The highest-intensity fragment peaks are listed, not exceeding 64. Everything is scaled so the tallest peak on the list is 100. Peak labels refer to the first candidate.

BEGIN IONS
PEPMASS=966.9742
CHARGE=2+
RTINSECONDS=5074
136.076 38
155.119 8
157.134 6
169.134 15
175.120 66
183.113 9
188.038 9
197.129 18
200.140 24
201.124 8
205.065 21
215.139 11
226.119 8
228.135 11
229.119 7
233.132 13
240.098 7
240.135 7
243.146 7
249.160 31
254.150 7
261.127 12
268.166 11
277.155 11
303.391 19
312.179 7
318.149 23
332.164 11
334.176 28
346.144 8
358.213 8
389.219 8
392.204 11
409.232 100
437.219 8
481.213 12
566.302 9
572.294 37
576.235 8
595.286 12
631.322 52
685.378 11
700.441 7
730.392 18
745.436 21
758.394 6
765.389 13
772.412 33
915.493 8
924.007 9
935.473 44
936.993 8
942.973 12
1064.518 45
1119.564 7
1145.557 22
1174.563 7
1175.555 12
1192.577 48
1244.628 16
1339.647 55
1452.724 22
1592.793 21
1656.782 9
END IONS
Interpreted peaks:
y1 +R 175.120
y2 +H 312.179
y3 +P 409.232
y4 +Y 572.294
y5 +L 685.378
y6 +S 772.412
y7 +Y 935.473
y8 +E 1064.518
y9 +Q 1192.577
y10 +F 1339.647
y11 +L 1452.724
y13 +GM[Oxidation] 1656.782
b2 +YI 277.155
b3 +G 334.176
b4 +M[Oxidation] 481.213
y3-17 392.204
y9-18 1174.563
y9-17 1175.555
y13-64 1592.793
a2 249.160
internal SL-18 183.113
internal SL 201.124
internal GM[Oxidation] 205.065
internal M[Oxidation]L-28 233.132
internal M[Oxidation]L 261.127
internal IGM[Oxidation] 318.149
internal LFQ 389.219
imm(Y) 136.076
Suggested sequence: YIGM[Oxidation]LFQEYSLYPHR
Reliability: very strong
Molecular formula: C91H129N21O24S
Calculated mass: 1931.9240 Da
Share of listed intensity explained: 63%
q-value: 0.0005
Measured neutral mass: 1931.934 Da
Stretches of unproven order: Y1-I2

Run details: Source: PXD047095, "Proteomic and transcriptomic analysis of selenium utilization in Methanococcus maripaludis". Source species: Methanococcus maripaludis. Cell pellets lysed in urea/thiourea, reduced with DTT, alkylated with iodoacetamide, trypsin digested, ZipTip C18 desalted; nanoLC on Acclaim PepMap C18 with label-free DDA on a Q Exactive HF via NanoMate. Sample details: strain: JJ (DSM 2067); genome: CP026606; material: cells; medium: McSe medium. Digestion enzyme: trypsin. Fragmentation was done with HCD.